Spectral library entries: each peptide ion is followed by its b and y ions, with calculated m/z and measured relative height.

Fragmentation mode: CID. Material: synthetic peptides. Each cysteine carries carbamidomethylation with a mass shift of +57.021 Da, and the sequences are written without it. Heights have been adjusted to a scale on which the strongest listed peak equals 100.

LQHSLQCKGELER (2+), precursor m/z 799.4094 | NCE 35
{242.1499, 1} b2 / {304.1616, 1} y2 / {354.1954, 1} b6^2+ / {366.2060, 1} y6^2+ / {379.2088, 8} b3 /
{417.2456, 8} y3 / {434.2107, 1} b7^2+ / {446.2213, 1} y7^2+ / {466.2408, 5} b4 / {498.2582, 1} b8^2+ /
{510.2506, 1} y8^2+ / {526.7689, 1} b9^2+ / {546.2882, 3} y4 / {566.7926, 1} y9^2+ / {579.3250, 5} b5 /
{603.3097, 22} y5 / {610.3086, 9} y10^2+ / {647.8323, 1} b11^2+ / {678.8381, 100} y11^2+ / {707.3835, 8} b6 /
{712.3536, 1} b12^2+ / {731.4046, 8} y6 / {742.8674, 4} y12^2+ / {867.4141, 4} b7 / {891.4353, 16} y7 /
{995.5091, 8} b8 / {1019.4938, 19} y8 / {1052.5305, 1} b9 / {1132.5779, 16} y9 / {1181.5731, 6} b10 /
{1219.6100, 25} y10 / {1294.6572, 2} b11 / {1356.6688, 10} y11 / {1423.6998, 5} b12 / {1484.7274, 1} y12

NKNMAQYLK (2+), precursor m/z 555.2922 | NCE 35
{243.1452, 14} b2 / {260.1969, 4} y2 / {276.1630, 1} y4^2+ / {280.1365, 1} b5^2+ / {344.1658, 2} b6^2+ /
{357.1881, 9} b3 / {377.2018, 1} y6^2+ / {423.2602, 13} y3 / {434.2233, 2} y7^2+ / {482.2395, 4} b8^2+ /
{488.2286, 9} b4 / {498.2708, 29} y8^2+ / {559.2657, 1} b5 / {622.3559, 20} y5 / {687.3243, 5} b6 /
{753.3964, 33} y6 / {850.3876, 13} b7 / {867.4393, 100} y7 / {963.4717, 17} b8 / {995.5342, 1} y8

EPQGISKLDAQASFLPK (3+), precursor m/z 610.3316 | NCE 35
{227.1026, 1} b2 / {244.1656, 8} y2 / {296.1787, 1} y5^2+ / {331.6972, 1} y6^2+ / {355.1612, 1} b3 /
{357.2496, 5} y3 / {370.7005, 1} b7^2+ / {395.7265, 7} y7^2+ / {412.1827, 1} b4 / {427.2425, 1} b8^2+ /
{431.2451, 5} y8^2+ / {484.7560, 1} b9^2+ / {488.7585, 2} y9^2+ / {504.3181, 5} y4 / {520.2745, 1} b10^2+ /
{525.2667, 1} b5 / {545.3006, 2} y10^2+ / {584.3038, 1} b11^2+ / {591.3501, 26} y5 / {612.2988, 1} b6 /
{619.8224, 1} b12^2+ / {652.8641, 100} y12^2+ / {662.3872, 30} y6 / {663.3384, 11} b13^2+ / {709.4061, 8} y13^2+ /
{736.8726, 1} b14^2+ / {737.9169, 27} y14^2+ / {740.3937, 1} b7 / {790.4457, 12} y7 / {793.4147, 5} b15^2+ /
{801.9461, 3} y15^2+ / {841.9410, 8} b16^2+ / {853.4778, 1} b8 / {861.4828, 5} y8 / {968.5048, 1} b9 /
{976.5098, 4} y9 / {1039.5419, 1} b10 / {1089.5939, 1} y10 / {1238.6376, 1} b12

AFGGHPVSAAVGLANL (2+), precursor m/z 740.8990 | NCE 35
{219.1128, 1} b2 / {246.1448, 8} y2 / {276.1343, 1} b3 / {317.1819, 8} y3 / {333.1557, 1} b4 /
{377.1876, 1} b8^2+ / {430.2660, 2} y4 / {448.2247, 1} b10^2+ / {470.2146, 10} b5 / {487.2875, 12} y5 /
{526.2696, 7} b12^2+ / {567.2674, 1} b6 / {574.8248, 1} y12^2+ / {582.8116, 21} b13^2+ / {586.3559, 13} y6 /
{603.3355, 1} y13^2+ / {618.3302, 46} b14^2+ / {631.8462, 4} y14^2+ / {657.3930, 6} y7 / {666.3358, 28} b7 /
{675.3517, 100} b15^2+ / {705.3804, 3} y15^2+ / {728.4301, 3} y8 / {753.3679, 2} b8 / {815.4622, 4} y9 /
{824.4050, 7} b9 / {895.4421, 21} b10 / {914.5306, 1} y10 / {994.5105, 40} b11 / {1011.5833, 2} y11 /
{1051.5320, 9} b12 / {1148.6422, 1} y12 / {1164.6160, 32} b13 / {1205.6637, 1} y13 / {1235.6531, 32} b14 /
{1262.6852, 1} y14 / {1349.6960, 1} b15

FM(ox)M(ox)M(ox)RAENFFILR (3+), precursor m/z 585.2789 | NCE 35
{175.1190, 5} y1 / {201.1472, 5} y3^2+ / {274.6814, 2} y4^2+ / {288.2030, 6} y2 / {295.1111, 13} b2 /
{348.2156, 3} y5^2+ / {373.1451, 9} b5^2+ / {401.2871, 32} y3 / {405.2371, 2} y6^2+ / {408.6637, 24} b6^2+ /
{442.1465, 5} b3 / {469.7584, 5} y7^2+ / {473.1850, 28} b7^2+ / {505.2769, 12} y8^2+ / {530.2065, 42} b8^2+ /
{548.3555, 70} y4 / {603.7407, 22} b9^2+ / {656.8452, 9} y10^2+ / {677.2748, 9} b10^2+ / {695.4239, 35} y5 /
{730.3629, 100} y11^2+ / {733.8169, 8} b11^2+ / {745.2830, 5} b5 / {790.3589, 4} b12^2+ / {803.8806, 18} y12^2+ /
{809.4669, 26} y6 / {816.3201, 4} b6 / {938.5094, 10} y7 / {945.3627, 8} b7 / {1009.5466, 3} y8 /
{1059.4056, 5} b8 / {1206.4740, 1} b9

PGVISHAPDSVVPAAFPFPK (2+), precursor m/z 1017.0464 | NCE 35
{367.2340, 2} b4 / {391.2340, 1} y3 / {454.2660, 3} b5 / {481.2405, 1} b10^2+ / {488.2867, 13} y4 /
{580.3090, 1} b12^2+ / {580.3292, 1} y11^2+ / {591.3250, 9} b6 / {635.3552, 10} y5 / {662.3621, 49} b7 /
{664.3539, 1} b14^2+ / {686.3690, 1} y13^2+ / {706.3923, 4} y6 / {721.8876, 1} y14^2+ / {759.4148, 2} b8 /
{773.4066, 2} b16^2+ / {777.4294, 1} y7 / {790.4170, 3} y15^2+ / {821.9330, 3} b17^2+ / {833.9330, 8} y16^2+ /
{874.4418, 39} b9 / {874.4822, 39} y8 / {890.4750, 4} y17^2+ / {895.4672, 4} b18^2+ / {940.0093, 3} y18^2+ /
{961.4738, 2} b10 / {968.5200, 1} y19^2+ / {973.5505, 9} y9 / {1060.5422, 6} b11 / {1072.6190, 3} y10 /
{1159.6106, 41} b12 / {1159.6510, 41} y11 / {1256.6633, 2} b13 / {1274.6780, 2} y12 / {1327.7004, 4} b14 /
{1371.7307, 100} y13 / {1398.7375, 8} b15 / {1442.7678, 26} y14 / {1545.8060, 18} b16 / {1579.8268, 8} y15 /
{1642.8588, 1} b17 / {1666.8588, 4} y16 / {1789.9271, 4} b18 / {1886.9800, 1} b19

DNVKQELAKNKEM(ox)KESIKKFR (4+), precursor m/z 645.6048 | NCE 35
{175.1190, 1} y1 / {193.4639, 1} y4^3+ / {229.1239, 1} b4^2+ / {230.0771, 3} b2 / {231.1586, 1} y5^3+ /
{260.1693, 1} y6^3+ / {289.6923, 1} y4^2+ / {293.1532, 1} b5^2+ / {303.1835, 1} y7^3+ / {322.1874, 1} y2 /
{329.1456, 1} b3 / {345.8818, 1} y8^3+ / {346.2343, 1} y5^2+ / {357.6745, 1} b6^2+ / {389.7503, 7} y6^2+ /
{394.8936, 1} y9^3+ / {414.2165, 1} b7^2+ / {423.5701, 1} b11^3+ / {450.2823, 5} y3 / {454.2716, 1} y7^2+ /
{457.2405, 2} b4 / {466.5843, 2} b12^3+ / {480.6061, 1} y11^3+ / {513.7825, 1} b9^2+ / {518.3191, 4} y8^2+ /
{518.6205, 4} y12^3+ / {558.2944, 4} b14^3+ / {561.3188, 5} y13^3+ / {578.3773, 8} y4 / {585.2991, 5} b5 /
{591.8368, 4} y9^2+ / {601.3086, 8} b15^3+ / {630.3193, 100} b16^3+ / {634.8515, 6} b11^2+ / {656.3581, 3} y10^2+ /
{665.7067, 2} y16^3+ / {668.0140, 3} b17^3+ / {691.4614, 3} y5 / {699.3728, 3} b12^2+ / {708.3929, 6} y17^3+ /
{710.7123, 4} b18^3+ / {714.3417, 4} b6 / {720.4056, 5} y11^2+ / {751.0912, 17} y18^3+ / {753.4106, 1} b19^3+ /
{772.8905, 2} b13^2+ / {777.4271, 10} y12^2+ / {778.4934, 9} y6 / {784.1140, 13} y19^3+ / {802.4334, 6} b20^3+ /
{822.1284, 2} y20^3+ / {827.4258, 3} b7 / {836.9380, 2} b14^2+ / {841.4745, 3} y13^2+ / {876.9931, 2} y14^2+ /
{898.4629, 3} b8 / {901.4593, 3} b15^2+ / {907.5359, 3} y7 / {933.5351, 1} y15^2+ / {998.0564, 1} y16^2+ /
{1001.5173, 3} b17^2+ / {1026.5579, 1} b9 / {1035.6310, 1} y8 / {1062.0857, 1} y17^2+ / {1065.5648, 1} b18^2+ /
{1126.1332, 1} y18^2+ / {1129.6123, 1} b19^2+ / {1140.6007, 1} b10 / {1175.6674, 1} y19^2+ / {1182.6664, 1} y9 /
{1232.6888, 1} y20^2+ / {1268.6957, 1} b11 / {1311.7090, 1} y10 / {1397.7383, 1} b12